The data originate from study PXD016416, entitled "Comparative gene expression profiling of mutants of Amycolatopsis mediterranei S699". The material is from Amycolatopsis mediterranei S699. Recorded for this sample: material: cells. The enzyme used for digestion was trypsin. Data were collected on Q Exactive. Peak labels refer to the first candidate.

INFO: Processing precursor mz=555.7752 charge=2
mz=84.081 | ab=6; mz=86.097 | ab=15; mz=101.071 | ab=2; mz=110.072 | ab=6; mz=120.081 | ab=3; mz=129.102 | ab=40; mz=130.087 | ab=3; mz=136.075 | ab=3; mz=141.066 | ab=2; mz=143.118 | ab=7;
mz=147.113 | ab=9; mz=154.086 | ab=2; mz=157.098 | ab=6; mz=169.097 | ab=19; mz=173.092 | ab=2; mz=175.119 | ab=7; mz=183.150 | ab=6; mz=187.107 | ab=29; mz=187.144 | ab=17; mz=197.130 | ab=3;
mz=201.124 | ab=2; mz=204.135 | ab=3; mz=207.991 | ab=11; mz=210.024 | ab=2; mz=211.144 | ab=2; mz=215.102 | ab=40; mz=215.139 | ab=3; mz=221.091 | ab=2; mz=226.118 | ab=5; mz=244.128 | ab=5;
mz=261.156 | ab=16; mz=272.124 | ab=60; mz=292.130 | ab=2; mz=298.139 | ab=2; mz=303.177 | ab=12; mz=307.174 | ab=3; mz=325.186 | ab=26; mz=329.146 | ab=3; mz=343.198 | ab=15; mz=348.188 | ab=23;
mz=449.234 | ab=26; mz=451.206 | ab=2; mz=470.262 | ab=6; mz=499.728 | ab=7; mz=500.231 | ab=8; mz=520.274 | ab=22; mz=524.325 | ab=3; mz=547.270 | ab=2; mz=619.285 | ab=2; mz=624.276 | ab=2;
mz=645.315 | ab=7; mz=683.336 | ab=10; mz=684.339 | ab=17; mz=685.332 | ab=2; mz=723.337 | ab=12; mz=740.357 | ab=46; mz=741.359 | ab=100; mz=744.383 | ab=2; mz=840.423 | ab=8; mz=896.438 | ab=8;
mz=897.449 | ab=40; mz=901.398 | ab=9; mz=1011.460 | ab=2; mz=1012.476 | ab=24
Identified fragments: y1 147.113, y2 204.135, y3 261.156, y4 348.188, y5 449.234, y6 520.274, y7 683.336, y8 740.357, y10 896.438, b2 215.102, b3 272.124, y1-H2O 129.102, y1-NH3 130.087, y8-NH3 723.337, a2 187.107, a3 244.128, internal GV 157.098, internal AT 173.092, internal GY 221.091, internal GYA 292.130, internal DGVG 329.146, K-NH3 immonium 84.081, Y immonium 136.075
ID: VDGVGYATSGGK (confidence 99%)
Modifications: none; Formula: C47H75N13O18; Explained intensity: 47%; Bond coverage: 10 of 11; Order not shown by the fragments: V1-D2